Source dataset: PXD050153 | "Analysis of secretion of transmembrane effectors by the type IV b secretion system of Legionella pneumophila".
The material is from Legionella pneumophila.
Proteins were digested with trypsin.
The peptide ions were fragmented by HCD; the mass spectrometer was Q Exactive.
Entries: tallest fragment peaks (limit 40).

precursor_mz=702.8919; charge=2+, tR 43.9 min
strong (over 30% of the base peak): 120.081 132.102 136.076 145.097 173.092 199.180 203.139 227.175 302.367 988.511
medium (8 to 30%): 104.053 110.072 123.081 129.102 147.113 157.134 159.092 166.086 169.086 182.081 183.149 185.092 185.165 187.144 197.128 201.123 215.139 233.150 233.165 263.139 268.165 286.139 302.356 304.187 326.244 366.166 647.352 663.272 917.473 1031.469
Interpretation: LLVYGQDQAITAL - 0.99
PTMs: none
Molecular formula: C64H105N15O20
Theoretical neutral mass: 1403.7660 Da
Error: +2.3 ppm
Bonds covered: 7 of 12
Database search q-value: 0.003
Observed mass: 1403.769 Da
Peptide ends: one end was not made by the enzyme
Stretches of unproven order: Y4-Q8
Peaks accounted for:
y1 +L: 132.10
y2 +A: 203.14
y3 +T: 304.19
b2 +LL: 227.18
b3 +V: 326.24
b8: 917.47
b9 +A: 988.51
a2: 199.18
imm Y: 136.08